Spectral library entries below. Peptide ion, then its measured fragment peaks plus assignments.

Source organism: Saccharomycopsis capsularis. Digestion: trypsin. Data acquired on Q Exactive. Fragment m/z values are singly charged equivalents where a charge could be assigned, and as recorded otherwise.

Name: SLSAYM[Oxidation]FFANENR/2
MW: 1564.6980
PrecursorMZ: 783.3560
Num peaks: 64
101.07 24
110.07 98
119.05 36
120.08 119 imm(F)
128.11 27
129.10 74
130.09 39
131.08 46 SA-CO internal
136.08 513 imm(Y)
147.11 53
155.08 31
157.13 27
158.09 27 y1-NH3
159.08 63 SA internal
159.09 26
173.13 999 a2
175.12 154 y1
183.11 28 b2-H2O
185.13 30
200.14 24
201.12 451 b2
207.11 43
215.14 24
219.11 48 FA internal
230.08 153
247.11 49
254.15 34
267.12 53
270.14 422 b3-H2O
272.13 35 y2-NH3
277.12 40
288.15 147 b3
289.16 254 y2
304.13 46 SAY-H2O internal
311.11 142 YM[Oxidation] internal
313.19 33
318.15 25
322.14 121 SAY internal
341.18 207 b4-H2O
382.14 33 AYM[Oxidation] internal
391.23 29
418.20 52 y3
451.16 31
469.17 30 SAYM[Oxidation] internal
494.26 25
504.25 27 b5-H2O
515.22 41 y4-NH3
532.24 215 y4
572.26 34
603.28 472 y5
651.29 59
733.32 57 y6-NH3
750.35 402 y6
790.35 31
880.39 51 y7-NH3
897.42 688 y7
980.45 392 y8-CH4SO
1044.44 171 y8
1143.51 188 y9-CH4SO
1207.52 52 y9
1214.55 61 y10-CH4SO
1301.56 84
1501.69 137
1564.89 76
Posterior probability: 99%

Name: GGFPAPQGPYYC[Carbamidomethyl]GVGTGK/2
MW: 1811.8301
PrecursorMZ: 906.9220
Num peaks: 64
110.07 31
114.76 28
115.09 276
120.08 456 imm(F)
129.10 223 y1-H2O
130.09 54 y1-NH3
136.08 88 imm(Y)
141.10 144 PA-CO internal
147.11 96 y1
169.10 191 PA internal
169.13 54
175.12 33
187.17 29
195.08 78
197.13 50
198.12 31 PQ-CO internal
204.13 132 y2
212.10 287
226.12 444 PQ internal
228.13 45
252.13 102
261.15 92
262.12 107 b3
277.12 52
283.14 205 PQG internal
288.13 31
293.16 107
294.14 254
297.15 52 APQ internal
305.18 31 y3
311.17 277
331.18 64 a4
332.19 71
359.17 111 b4
362.20 235 y4
402.21 194 a5
402.96 44
407.23 44
424.25 43
430.21 111 b5
432.30 33
433.24 138
518.29 67 y6
541.25 36
551.26 34 y10^2
635.30 53
641.23 51 PYYC[Carbamidomethyl]G internal
642.94 32
646.34 84
648.79 34
678.31 123 y7
727.84 46 y14^2
759.43 41
841.38 69 y8
884.91 42
1101.49 172 y10
1141.51 55
1158.52 310 y11
1160.58 35
1365.60 166 y13-H2O
1371.64 40
1383.61 251
1383.63 999 y13
1480.83 38
Posterior probability: 99%

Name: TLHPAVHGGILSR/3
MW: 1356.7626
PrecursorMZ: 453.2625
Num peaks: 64
101.07 41
110.07 999 imm(H)
112.09 24 imm(R-NH3)
116.07 14
120.08 57
122.07 13
129.10 69
130.09 21
136.08 38
138.07 34
141.10 88 PA-CO internal
143.12 40
147.11 45
156.08 13
157.13 14
158.09 24 y1-NH3
166.06 43
169.10 192 PA internal
175.12 107 y1
183.15 31
187.14 281 a2
195.09 24 HG internal
199.18 24
200.14 29
201.12 13 LS internal
204.13 12
207.11 28
211.14 27
215.14 14 b2
223.11 14
223.15 17 LH-CO internal
228.13 25 GGI internal
235.12 76 HP internal
237.13 32 VH internal
245.12 24 y2-NH3
251.15 42 LH internal
268.17 31 PAV internal
271.64 25
288.14 89
290.16 53
306.16 18 HPA internal
308.17 15 AVH internal
319.16 12
334.19 44 b3-H2O
336.16 16
340.15 374
352.20 102 b3
375.24 48 y3
377.23 27
405.22 59 HPAV internal
488.32 14 y4
494.79 15 y10-H2O^2
545.34 67 y5
599.31 32
602.36 398 y6
619.35 23 b6
636.34 14
656.32 16
739.42 447 y7
838.49 119 y8
909.52 70 y9
1006.57 284 y10
1125.62 135 y11-H2O
1143.64 79 y11
Posterior probability: 99%

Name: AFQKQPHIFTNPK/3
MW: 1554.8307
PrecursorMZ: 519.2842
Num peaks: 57
101.07 43 imm(Q)
110.07 54 imm(H)
115.09 13
120.08 274 imm(F)
129.10 109 y1-H2O
130.09 15 y1-NH3
136.07 72
141.10 11
147.11 31 y1
149.04 84
165.10 10
167.05 302
168.05 12
173.13 15
175.12 12
182.08 24
186.12 17
191.12 131 a2
193.10 11
219.11 24 b2
222.12 15
223.06 38
225.04 27
226.15 22 y2-H2O
235.12 36
239.09 86
239.15 35
240.13 25
244.16 70 y2
249.16 10
274.19 15
276.13 14
281.05 54
283.03 19
299.06 999
326.97 13
341.18 10 y3-NH3
344.97 187
350.18 13
355.07 13
358.21 10 y3
359.03 127
385.22 15 QKQ internal
405.22 16
415.03 151
459.25 15
606.32 48 y5
710.36 11 PHIFTN internal
719.41 30 y6
837.44 12 b7
856.46 23 y7
953.51 69 y8
1035.51 11
1320.69 40
1320.71 19 y11-NH3
1449.76 19
1484.79 11 y12
Posterior probability: 99%

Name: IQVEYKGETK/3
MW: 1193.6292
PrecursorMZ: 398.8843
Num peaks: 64
101.06 29
101.07 69 imm(Q)
101.11 33 imm(K)
102.06 179 imm(E)
102.09 71
110.07 92
111.04 27
120.08 376
122.10 28
128.11 33
129.05 32
129.10 999 y1-H2O
130.09 242 y1-NH3
131.12 249
133.08 136
136.08 440 imm(Y)
138.09 44
143.12 43
147.11 361 y1
155.12 32
166.09 45
167.12 27
175.01 161
182.13 152
183.11 417
184.17 112
185.13 39
187.07 36 GE internal
199.07 64
200.14 142
201.10 32
201.12 229 VE-CO internal
208.10 47
210.12 64
211.11 80 VE-H2O internal
225.12 58 b2-NH3
229.12 122 VE internal
230.15 73 y2-H2O
233.17 49
240.13 45
242.15 111 b2
247.11 36
248.16 470 y2
258.14 47
265.11 36
300.12 34
327.11 38
339.17 51
340.15 49
357.18 29
376.08 60
416.21 61 y4-H2O
427.71 40 y7^2
434.23 400 y4
477.25 67 y8^2
523.26 77
532.28 221 y9-H2O^2
537.23 46
562.32 126 y5
586.31 55
725.38 390 y6
836.41 167 y7-H2O
854.42 216 y7
1064.53 434 y9-NH3
Posterior probability: 99%